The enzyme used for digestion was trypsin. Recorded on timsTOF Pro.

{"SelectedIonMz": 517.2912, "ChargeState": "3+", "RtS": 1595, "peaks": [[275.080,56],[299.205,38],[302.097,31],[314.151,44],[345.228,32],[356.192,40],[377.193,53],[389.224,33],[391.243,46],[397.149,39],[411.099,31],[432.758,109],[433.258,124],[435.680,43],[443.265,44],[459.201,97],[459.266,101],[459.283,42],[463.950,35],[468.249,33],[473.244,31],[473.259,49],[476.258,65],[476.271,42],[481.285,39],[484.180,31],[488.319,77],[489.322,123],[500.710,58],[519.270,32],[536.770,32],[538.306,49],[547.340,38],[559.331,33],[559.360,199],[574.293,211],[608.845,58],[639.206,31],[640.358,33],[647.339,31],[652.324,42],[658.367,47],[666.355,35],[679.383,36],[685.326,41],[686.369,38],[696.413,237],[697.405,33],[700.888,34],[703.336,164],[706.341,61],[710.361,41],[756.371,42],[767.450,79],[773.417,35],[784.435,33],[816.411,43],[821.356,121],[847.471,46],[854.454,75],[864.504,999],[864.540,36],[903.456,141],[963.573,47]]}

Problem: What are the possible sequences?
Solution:
1. C[+57.0215]NLAKVPAHAVITR (99%)

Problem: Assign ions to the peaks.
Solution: 488.319 [y4] | 559.360 [y5] | 696.413 [y6] | 767.450 [y7] | 864.504 [y8] | 432.758 [y8²⁺] | 963.573 [y9] | 463.950 [y13³⁺] | 275.080 [b2] | 459.201 [b4] | 686.369 [b6] | 854.454 [b8] | 679.383 [y6-NH3] | 847.471 [y8-NH3] | 658.367 [a6] | 299.205 [internal AKV] | 377.193 [internal PAHA] | 476.258 [internal PAHAV]